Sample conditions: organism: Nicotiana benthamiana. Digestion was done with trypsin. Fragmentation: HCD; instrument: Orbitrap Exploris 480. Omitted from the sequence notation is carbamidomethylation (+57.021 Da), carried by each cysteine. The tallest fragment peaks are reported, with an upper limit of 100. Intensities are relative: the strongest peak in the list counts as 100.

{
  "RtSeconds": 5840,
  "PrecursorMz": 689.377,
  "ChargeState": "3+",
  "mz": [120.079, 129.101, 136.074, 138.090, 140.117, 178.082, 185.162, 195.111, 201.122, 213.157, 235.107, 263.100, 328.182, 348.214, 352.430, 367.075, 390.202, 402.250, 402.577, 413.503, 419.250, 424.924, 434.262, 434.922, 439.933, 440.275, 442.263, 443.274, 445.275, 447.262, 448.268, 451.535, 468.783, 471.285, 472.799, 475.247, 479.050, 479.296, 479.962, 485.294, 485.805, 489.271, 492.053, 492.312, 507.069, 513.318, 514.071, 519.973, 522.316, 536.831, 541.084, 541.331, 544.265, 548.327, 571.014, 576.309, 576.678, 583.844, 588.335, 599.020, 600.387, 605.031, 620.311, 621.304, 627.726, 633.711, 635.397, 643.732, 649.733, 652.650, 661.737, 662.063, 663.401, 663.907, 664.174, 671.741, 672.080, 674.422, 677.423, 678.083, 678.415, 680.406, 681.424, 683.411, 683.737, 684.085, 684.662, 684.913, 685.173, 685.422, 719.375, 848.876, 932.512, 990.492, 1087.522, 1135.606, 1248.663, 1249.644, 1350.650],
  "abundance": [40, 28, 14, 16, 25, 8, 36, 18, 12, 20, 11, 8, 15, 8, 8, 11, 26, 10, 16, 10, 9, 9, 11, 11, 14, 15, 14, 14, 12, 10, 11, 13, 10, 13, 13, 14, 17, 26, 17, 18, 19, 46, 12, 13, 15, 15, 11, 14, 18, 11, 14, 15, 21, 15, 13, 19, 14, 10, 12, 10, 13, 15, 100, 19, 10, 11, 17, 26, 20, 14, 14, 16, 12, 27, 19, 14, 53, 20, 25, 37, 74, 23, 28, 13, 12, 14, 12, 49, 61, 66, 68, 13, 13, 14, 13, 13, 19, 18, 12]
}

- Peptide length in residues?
  Its length is 19 residues.

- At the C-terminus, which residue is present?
  Residue: arginine (R).

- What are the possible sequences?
  IVDFIKFDVGNVVMVTGGR (firm, 99%)

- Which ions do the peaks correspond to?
  * 120.08 = Imm-F
* 185.16 = a2
* 213.16 = b2
* 328.18 = b3
* 390.20 = y4
* 475.25 = b4
* 489.27 = y5
* 588.34 = b5
* 620.31 = y6
* 719.38 = y7
* 1248.66 = b11
* 1350.65 = y13

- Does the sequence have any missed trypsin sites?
  Missed after K6; count 1.

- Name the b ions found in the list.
  b2, b3, b4, b5 and b11.

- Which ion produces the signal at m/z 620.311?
  The ion y6 gives the peak at m/z 620.311; it corresponds to the last 6 residues (MVTGGR), charge 1+.